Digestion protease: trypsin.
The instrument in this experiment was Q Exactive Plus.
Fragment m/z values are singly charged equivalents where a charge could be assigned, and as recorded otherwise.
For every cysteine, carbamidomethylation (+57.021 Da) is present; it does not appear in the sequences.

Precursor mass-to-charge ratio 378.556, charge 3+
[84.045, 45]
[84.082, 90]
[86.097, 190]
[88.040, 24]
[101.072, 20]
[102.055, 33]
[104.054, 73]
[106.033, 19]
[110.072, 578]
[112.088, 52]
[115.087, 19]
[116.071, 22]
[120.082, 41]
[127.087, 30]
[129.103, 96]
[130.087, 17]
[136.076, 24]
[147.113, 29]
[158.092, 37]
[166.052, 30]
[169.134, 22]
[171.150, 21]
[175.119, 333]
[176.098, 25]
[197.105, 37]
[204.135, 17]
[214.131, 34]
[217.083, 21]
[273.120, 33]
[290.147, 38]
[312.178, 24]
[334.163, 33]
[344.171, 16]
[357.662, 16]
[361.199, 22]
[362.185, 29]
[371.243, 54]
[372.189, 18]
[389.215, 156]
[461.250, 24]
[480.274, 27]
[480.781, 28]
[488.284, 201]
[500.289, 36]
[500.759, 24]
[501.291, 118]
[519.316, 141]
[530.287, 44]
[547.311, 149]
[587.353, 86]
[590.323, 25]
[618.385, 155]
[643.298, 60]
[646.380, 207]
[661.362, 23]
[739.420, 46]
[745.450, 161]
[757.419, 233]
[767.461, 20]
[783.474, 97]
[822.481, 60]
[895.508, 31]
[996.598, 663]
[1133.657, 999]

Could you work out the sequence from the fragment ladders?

The uncharged mass of the precursor at m/z 378.556 (3+) is 1132.646 Da.

y series read C-terminus first; origin at water plus a proton (19.018):
y1 175.119: +156.101 = R
y2 290.147: +115.028 = D
y3 389.215: +99.068 = V
y4 488.284: +99.069 = V
y5 587.353: +99.069 = V
y7 783.474: +196.121 = a gap (could be P + V, in either order)
y9 996.598: +213.124 = a gap (could be G + R, or N + V, in either order)
Mass difference, last y ion to MH+: 137.06 = H

b ions, from the N-terminus, starting at a proton (1.007):
b ion 547.311: +546.304 = a gap that this step does not resolve
b ion 646.380: +99.069 = V
b ion 745.450: +99.070 = V
What is left from the last b ion to MH+ less water: 370.19 = a gap that this step does not resolve

These singly charged ions give only part of the sequence: H<213.124><196.121>VVVDR.

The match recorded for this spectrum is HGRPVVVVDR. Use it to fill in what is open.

- GR: calculated 213.123, observed 213.124
- PV: calculated 196.121, observed 196.121
Total: 1132.647 Da calculated, 1132.646 Da from the precursor.

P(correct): 99%
Annotated peaks:
y1 +R: 175.119
y2 +D: 290.147
y3 +V: 389.215
y4 +V: 488.284
y5 +V: 587.353
y7 +PV: 783.474
y9 +GR: 996.598
b3++ +HGR: 176.098
b5 +PV: 547.311
b6 +V: 646.380
b7 +V: 745.450
b9++ +VD: 480.274
y1-NH3: 158.092
y2-NH3: 273.120
y3-NH3: 372.189
b3-NH3: 334.163
b5-NH3: 530.287
a5: 519.316
a6: 618.385
prec: 1133.657
int(GR): 214.131
Imm-D: 88.040
Imm-H: 110.072
Imm-R-NH3: 112.088
b9++ isotope: 480.781